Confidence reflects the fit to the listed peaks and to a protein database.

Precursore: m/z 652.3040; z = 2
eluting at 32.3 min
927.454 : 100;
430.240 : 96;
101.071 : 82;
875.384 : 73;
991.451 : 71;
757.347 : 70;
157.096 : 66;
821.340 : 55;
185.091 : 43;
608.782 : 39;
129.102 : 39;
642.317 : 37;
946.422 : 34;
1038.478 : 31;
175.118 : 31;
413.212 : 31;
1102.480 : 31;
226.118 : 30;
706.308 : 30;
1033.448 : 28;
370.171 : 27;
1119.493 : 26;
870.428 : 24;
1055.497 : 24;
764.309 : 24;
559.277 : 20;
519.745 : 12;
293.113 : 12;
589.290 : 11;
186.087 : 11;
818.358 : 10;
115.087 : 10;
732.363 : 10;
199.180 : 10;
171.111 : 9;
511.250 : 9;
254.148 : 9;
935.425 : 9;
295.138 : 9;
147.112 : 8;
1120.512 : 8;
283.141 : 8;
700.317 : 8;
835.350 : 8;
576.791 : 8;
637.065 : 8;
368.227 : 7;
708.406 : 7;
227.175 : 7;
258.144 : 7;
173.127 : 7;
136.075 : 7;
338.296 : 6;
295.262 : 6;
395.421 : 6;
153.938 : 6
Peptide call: SPQGIDM[+15.9949]EPGTR
Certainty: high
Modifications: oxidation on M7
Cleavages seen: 9 of 11
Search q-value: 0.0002
Species: Mytilus edulis
Neutral mass: 1302.593 Da
Residues the ladder does not order: P9-T11
Assigned peaks:
927.454 : 100 y9-CH4SO+;
430.240 : 96 y4+;
101.071 : 82 imm Q;
875.384 : 73 unknown;
991.451 : 71 y9+;
757.347 : 70 y7-CH4SO+;
157.096 : 66 a2+;
821.340 : 55 y7+;
185.091 : 43 b2+;
608.782 : 39 y11++;
129.102 : 39 unknown;
642.317 : 37 y6-CH4SO+;
946.422 : 34 unknown;
1038.478 : 31 unknown;
175.118 : 31 y1+;
413.212 : 31 y4-NH3+;
1102.480 : 31 y10-NH3+;
226.118 : 30 internal PQ;
706.308 : 30 y6+;
1033.448 : 28 unknown;
370.171 : 27 b4+;
1119.493 : 26 y10+;
870.428 : 24 y8-CH4SO+;
1055.497 : 24 unknown;
764.309 : 24 unknown;
559.277 : 20 y5+;
519.745 : 12 unknown;
293.113 : 12 unknown;
589.290 : 11 unknown;
186.087 : 11 internal QG;
818.358 : 10 unknown;
115.087 : 10 unknown;
732.363 : 10 unknown;
199.180 : 10 unknown;
171.111 : 9 internal GI;
511.250 : 9 internal PQGID;
254.148 : 9 unknown;
935.425 : 9 unknown;
295.138 : 9 b3-H2O+;
147.112 : 8 unknown;
1120.512 : 8 unknown;
283.141 : 8 internal PQG;
700.317 : 8 unknown;
835.350 : 8 unknown;
576.791 : 8 unknown;
637.065 : 8 unknown;
368.227 : 7 unknown;
708.406 : 7 unknown;
227.175 : 7 unknown;
258.144 : 7 unknown;
173.127 : 7 unknown;
136.075 : 7 unknown;
338.296 : 6 unknown;
295.262 : 6 unknown;
395.421 : 6 unknown;
153.938 : 6 unknown

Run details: The sample material stems from Mytilus edulis. Sample conditions: material: digestive gland mitochondria; extract: phosphoprotein enrichment; treatment: normoxic control. The protein sample was treated with trypsin for digestion. The experiment used Q Exactive as its mass spectrometer.